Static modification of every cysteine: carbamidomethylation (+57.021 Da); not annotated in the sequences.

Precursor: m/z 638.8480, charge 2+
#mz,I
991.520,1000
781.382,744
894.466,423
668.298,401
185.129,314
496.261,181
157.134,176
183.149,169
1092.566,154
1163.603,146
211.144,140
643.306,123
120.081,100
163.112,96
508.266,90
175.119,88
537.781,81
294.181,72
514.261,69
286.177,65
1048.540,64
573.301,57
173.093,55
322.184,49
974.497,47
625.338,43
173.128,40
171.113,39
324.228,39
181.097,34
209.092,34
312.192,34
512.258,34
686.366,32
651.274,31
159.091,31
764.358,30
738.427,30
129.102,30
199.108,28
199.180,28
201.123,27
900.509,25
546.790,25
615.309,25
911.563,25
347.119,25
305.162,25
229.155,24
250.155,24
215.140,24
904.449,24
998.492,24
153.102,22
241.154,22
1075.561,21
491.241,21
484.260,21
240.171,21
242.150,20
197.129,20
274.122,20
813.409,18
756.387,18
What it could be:
#1 IATPLLCWFR, 0.99
Modifications: only the fixed ones
Backbone bonds with an ion: 9 of 9
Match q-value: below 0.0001
Organism: Homo sapiens
Neutral mass: 1275.681 Da
Order not shown by the fragments: none
Peak identities: imm(F) at 120.081 | a2 at 157.134 | imm(W) at 159.091 | TP-CO internal at 171.113 | AT internal at 173.093 | y1 at 175.119 | TP-H2O internal at 181.097 | PL-CO internal at 183.149 | b2 at 185.129 | TP internal at 199.108 | PL internal at 211.144 | LC internal at 274.122 | b3 at 286.177 | TPL-H2O internal at 294.181 | y2-NH3 at 305.162 | TPL internal at 312.192 | y2 at 322.184 | PLL internal at 324.228 | CW internal at 347.119 | PLLC internal at 484.260 | y3-NH3 at 491.241 | y7++ at 496.261 | y3 at 508.266 | y8-H2O++ at 537.781 | y8++ at 546.790 | y9-H2O++ at 573.301 | y4-NH3 at 651.274 | y4 at 668.298 | y5-NH3 at 764.358 | y5 at 781.382 | y6 at 894.466 | y7-NH3 at 974.497 | y7 at 991.520 | y8 at 1092.566 | y9 at 1163.603

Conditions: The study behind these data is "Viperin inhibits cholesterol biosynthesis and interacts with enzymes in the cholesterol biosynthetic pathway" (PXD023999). The material is from Homo sapiens. Sample conditions: strain: HEK293T; material: cells; genotype: 3x-FLAG-viperin overexpression; treatment: anti-FLAG pull-down; extract: anti-FLAG immunoprecipitation. Peptides were generated by digestion with trypsin. Fragmentation was carried out by HCD, with Orbitrap Fusion as the instrument.